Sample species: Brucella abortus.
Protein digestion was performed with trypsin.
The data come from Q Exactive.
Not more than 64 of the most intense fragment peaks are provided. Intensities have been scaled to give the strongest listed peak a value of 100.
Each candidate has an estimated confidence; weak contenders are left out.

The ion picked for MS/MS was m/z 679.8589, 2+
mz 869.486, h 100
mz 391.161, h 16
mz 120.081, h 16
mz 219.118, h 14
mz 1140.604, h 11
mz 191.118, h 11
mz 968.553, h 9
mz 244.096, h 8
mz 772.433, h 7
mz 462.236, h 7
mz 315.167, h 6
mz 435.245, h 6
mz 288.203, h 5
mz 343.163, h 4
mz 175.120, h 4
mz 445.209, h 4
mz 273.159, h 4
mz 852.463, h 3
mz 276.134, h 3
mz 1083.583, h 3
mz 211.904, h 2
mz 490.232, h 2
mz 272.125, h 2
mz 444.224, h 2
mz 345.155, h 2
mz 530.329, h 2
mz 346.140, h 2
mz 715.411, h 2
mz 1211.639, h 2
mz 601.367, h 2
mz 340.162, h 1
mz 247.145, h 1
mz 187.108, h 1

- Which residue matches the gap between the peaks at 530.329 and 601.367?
  The gap is 71.038, which matches alanine (A), residue mass 71.037.

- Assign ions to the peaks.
  y1 at 175.120; y2 at 288.203; y4 at 530.329; y5 at 601.367; y6 at 715.411; y7 at 772.433; y8 at 869.486; y8++ at 435.245; y9 at 968.553; y10 at 1083.583; y11 at 1140.604; y12 at 1211.639; b3 at 276.134; b4 at 391.161; b5 at 490.232; y8-NH3 at 852.463; a2 at 191.118; a5 at 462.236; internal GDV at 272.125; internal PGNA at 340.162; internal AGDV at 343.163; imm(F) at 120.081

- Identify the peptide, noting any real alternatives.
  FAGDVPGNAIELR
Probability correct: 99%

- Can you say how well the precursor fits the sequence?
  Theory gives m/z 679.8568; the error is then +3.1 ppm.